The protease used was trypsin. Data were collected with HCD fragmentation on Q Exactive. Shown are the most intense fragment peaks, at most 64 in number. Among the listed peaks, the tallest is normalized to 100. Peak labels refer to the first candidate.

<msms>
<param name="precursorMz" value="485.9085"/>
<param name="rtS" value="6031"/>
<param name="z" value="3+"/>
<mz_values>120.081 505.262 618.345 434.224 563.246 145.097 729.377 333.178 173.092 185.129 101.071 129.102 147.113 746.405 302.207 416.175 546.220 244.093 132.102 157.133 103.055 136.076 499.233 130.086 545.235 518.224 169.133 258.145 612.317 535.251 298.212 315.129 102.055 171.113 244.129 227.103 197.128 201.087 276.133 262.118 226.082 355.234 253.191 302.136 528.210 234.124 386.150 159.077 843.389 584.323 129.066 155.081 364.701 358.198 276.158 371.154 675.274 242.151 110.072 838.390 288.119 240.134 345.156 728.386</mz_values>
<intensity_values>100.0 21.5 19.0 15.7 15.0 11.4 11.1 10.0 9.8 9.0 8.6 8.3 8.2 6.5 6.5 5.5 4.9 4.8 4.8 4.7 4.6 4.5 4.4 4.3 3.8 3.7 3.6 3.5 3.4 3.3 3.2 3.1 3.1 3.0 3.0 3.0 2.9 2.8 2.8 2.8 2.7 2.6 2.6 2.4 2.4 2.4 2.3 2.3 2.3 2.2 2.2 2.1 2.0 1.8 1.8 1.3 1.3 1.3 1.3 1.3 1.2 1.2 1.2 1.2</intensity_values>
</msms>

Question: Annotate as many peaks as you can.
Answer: 147.113 (y1 +K); 276.158 (y2 +E); 333.178 (y3 +G); 434.224 (y4 +T); 505.262 (y5 +A); 618.345 (y6 +L); 746.405 (y7 +Q); 173.092 (b2 +TA); 302.136 (b3 +E); 416.175 (b4 +N); 563.246 (b5 +F); 129.102 (y1-H2O); 130.086 (y1-NH3); 258.145 (y2-H2O); 244.129 (y5-H2O++); 728.386 (y7-H2O); 729.377 (y7-NH3); 364.701 (y7-H2O++); 155.081 (b2-H2O); 545.235 (b5-H2O); 546.220 (b5-NH3); 145.097 (a2); 535.251 (a5); 157.133 (internal LA-CO); 159.077 (internal TG); 185.129 (internal LA); 201.087 (internal AE); 226.082 (internal EN-H2O); 234.124 (internal NF-CO); 242.151 (internal QL); 244.093 (internal EN); 262.118 (internal NF); 276.133 (internal FQ); 288.119 (internal TGE); 315.129 (internal AEN); 101.071 (imm Q); 102.055 (imm E); 120.081 (imm F)

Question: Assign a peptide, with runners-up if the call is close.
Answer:
#1 TAENFFQLATGEK	99%